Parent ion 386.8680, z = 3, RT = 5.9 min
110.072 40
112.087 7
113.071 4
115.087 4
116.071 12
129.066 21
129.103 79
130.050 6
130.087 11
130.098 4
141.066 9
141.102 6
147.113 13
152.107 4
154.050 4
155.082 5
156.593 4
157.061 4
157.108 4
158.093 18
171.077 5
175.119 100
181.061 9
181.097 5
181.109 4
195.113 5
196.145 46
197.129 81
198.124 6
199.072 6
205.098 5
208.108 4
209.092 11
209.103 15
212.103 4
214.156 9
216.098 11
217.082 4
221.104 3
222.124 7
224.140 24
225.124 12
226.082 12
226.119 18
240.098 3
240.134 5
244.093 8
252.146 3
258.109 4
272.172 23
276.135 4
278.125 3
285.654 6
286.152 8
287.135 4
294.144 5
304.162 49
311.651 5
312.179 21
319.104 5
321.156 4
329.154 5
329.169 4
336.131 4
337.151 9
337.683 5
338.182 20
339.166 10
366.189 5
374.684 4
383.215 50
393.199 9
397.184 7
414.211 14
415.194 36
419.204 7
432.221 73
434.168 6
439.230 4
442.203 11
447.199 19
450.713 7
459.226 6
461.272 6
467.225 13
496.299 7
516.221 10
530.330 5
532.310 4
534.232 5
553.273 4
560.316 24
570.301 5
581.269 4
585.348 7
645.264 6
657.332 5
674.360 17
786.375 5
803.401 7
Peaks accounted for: 112.09: imm. R-17; 157.11: y1-18; 158.09: y1-17; 175.12: y1; 214.16: a2; 224.14: b2-18; 225.12: b2-17; 286.15: y2-18; 287.14: y2-17; 304.16: y2; 329.17: y5-17^2+; 337.68: y5^2+; 338.18: b3-18; 339.17: b3-17; 393.20: y6-18^2+; 414.21: y3-18; 415.19: y3-17; 432.22: y3; 450.71: y7-17^2+; 459.23: y7^2+; 467.23: b4-18; 560.32: y4; 581.27: b5-18; 657.33: y5-17; 674.36: y5; 786.38: y6-17; 803.40: y6
Interpretation: QLNENKQER
Est. probability: 0.99
Runners-up: none
PTMs: none; Error: +2.8 ppm; Bonds covered: 7 of 8; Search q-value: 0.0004; Taxon: Mus musculus; Precursor neutral mass: 1157.582 Da

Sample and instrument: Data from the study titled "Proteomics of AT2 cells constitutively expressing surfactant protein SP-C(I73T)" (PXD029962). Sample species: Mus musculus. Sample conditions: strain: C57BL/6J; material: isolated lung alveolar type 2 cells; genotype: Sftpc I73T knock-in (I73T/CreERT). The proteins had been digested by trypsin. The mass spectrometer used was Q Exactive HF, with HCD as the fragmentation method.